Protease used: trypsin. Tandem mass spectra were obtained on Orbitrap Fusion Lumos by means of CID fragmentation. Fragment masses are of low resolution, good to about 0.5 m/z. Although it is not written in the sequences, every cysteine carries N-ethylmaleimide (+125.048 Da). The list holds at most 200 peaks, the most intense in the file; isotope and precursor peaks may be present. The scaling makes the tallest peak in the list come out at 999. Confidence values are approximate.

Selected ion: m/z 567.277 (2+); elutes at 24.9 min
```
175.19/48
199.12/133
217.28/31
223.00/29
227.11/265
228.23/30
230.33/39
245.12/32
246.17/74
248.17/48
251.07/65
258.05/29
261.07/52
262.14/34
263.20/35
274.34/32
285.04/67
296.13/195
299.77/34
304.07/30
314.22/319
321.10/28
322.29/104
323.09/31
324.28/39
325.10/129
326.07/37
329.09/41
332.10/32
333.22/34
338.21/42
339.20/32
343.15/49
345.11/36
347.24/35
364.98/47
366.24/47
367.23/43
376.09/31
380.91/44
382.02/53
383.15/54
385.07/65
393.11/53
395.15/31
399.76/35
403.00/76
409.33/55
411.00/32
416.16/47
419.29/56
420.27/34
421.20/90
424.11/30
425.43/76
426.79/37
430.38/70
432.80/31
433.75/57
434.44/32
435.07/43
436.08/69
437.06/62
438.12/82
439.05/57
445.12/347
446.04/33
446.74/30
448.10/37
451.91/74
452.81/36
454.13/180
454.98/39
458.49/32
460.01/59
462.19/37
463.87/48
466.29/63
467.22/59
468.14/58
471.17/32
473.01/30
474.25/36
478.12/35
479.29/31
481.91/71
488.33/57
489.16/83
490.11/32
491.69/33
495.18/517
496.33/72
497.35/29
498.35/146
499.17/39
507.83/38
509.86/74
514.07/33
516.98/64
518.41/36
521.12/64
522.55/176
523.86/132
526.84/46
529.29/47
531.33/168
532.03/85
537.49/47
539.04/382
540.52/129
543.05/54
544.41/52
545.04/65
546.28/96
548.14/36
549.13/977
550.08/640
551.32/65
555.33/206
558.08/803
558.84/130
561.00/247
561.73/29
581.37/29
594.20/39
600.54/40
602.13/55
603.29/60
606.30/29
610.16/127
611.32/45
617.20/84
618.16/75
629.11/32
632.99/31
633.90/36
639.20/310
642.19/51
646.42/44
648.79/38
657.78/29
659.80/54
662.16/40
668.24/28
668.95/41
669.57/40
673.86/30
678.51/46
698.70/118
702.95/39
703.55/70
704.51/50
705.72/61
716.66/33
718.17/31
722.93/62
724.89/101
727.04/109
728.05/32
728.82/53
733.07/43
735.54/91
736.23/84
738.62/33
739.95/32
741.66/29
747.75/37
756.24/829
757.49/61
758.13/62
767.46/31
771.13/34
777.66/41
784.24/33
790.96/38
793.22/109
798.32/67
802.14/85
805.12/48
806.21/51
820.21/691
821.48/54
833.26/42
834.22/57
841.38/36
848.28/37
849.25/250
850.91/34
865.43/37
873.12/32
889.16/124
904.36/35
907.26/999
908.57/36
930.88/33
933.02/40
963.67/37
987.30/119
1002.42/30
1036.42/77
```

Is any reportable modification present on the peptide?
The answer is no.

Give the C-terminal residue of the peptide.
K, that is, lysine.

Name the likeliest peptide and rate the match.
* PESPLDYANK (confident)

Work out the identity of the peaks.
199.12 [a_2], 227.11 [b_2], 261.07 [y_2], 296.13 [b_3-H2O], 314.22 [b_3 or y_3-H2O], 332.10 [y_3], 454.13 [y_8++], 495.18 [y_4], 496.33 [y_4 isotope], 558.08 [p-H2O++], 610.16 [y_5], 611.32 [y_5 isotope], 639.20 [b_6], 802.14 [b_7], 820.21 [y_7], 907.26 [y_8], 987.30 [b_9]

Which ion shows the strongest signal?
The ion y_8 accounts for m/z 907.26: the last 8 residues (SPLDYANK), charge 1+.

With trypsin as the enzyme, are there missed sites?
No, none.